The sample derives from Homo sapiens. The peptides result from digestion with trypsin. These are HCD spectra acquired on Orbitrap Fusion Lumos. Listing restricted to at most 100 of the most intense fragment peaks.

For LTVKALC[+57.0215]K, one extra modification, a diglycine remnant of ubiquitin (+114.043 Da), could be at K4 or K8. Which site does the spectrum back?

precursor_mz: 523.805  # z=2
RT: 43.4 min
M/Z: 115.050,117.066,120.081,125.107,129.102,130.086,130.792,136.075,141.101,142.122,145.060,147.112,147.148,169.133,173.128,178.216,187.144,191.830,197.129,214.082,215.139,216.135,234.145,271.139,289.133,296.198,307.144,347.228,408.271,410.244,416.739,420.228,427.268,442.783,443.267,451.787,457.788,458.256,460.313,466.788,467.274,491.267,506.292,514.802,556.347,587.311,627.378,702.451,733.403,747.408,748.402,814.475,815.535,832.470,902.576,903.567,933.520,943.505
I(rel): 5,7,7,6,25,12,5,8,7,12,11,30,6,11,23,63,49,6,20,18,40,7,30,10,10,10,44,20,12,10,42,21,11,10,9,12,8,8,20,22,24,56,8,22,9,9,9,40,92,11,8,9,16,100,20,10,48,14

Position of the modification: K4. Written out: LTVK[+114.0429]ALC[+57.0215]K. Supporting ion data: y1 at 147.112, y2 at 307.144 and y4 at 491.267. Fit: K4, not K8.

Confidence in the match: confident
Fragment ions:
y6: 832.470
y5: 733.403
y4: 491.267
a2: 187.144
y7: 933.520
y2: 307.144
y6^2: 416.739
b2: 215.139
y1: 147.112
y1-18: 129.102
precursor-18^2: 514.802
y3: 420.228
b2-18: 197.129
y1-17: 130.086
K[+114.0429]AL internal: 427.268
b3-18: 296.198
y2-18: 289.133
b4: 556.347
b5: 627.378
y7-18^2: 458.256